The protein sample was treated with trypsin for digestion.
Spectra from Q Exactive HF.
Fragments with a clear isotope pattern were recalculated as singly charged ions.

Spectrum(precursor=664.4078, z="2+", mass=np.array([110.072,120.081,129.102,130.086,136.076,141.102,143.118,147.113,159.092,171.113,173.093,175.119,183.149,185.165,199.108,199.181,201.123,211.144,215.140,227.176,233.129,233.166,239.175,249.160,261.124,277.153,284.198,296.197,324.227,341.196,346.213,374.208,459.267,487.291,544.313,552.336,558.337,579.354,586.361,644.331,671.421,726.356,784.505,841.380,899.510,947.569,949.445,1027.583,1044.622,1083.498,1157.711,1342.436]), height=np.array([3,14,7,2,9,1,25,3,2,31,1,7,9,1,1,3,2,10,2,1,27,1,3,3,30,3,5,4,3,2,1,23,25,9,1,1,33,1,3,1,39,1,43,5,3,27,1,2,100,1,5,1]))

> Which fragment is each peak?
1044.622 (y9), 784.505 (y7), 671.421 (y6), 558.337 (y5), 171.113 (b2), 261.124 (int PY), 947.569 (y8), 233.129 (int PY-CO), 459.267 (y4), 143.118 (a2), 374.208 (int LPY), 211.144 (int LP), 136.076 (immonium Y), 183.149 (int LP-CO), 487.291 (int LPYL), 175.119 (y1), 1157.711 (y10), 284.198 (b3), 277.153 (int YL), 199.181 (int LL-CO), 249.160 (int YL-CO), 586.361 (int PYLLV), 579.354 (y10++), 227.176 (int LL), 544.313 (b5)

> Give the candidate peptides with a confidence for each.
AVLPYLLVGNLR
ID confidence: 0.99
Alternative assignments: nothing close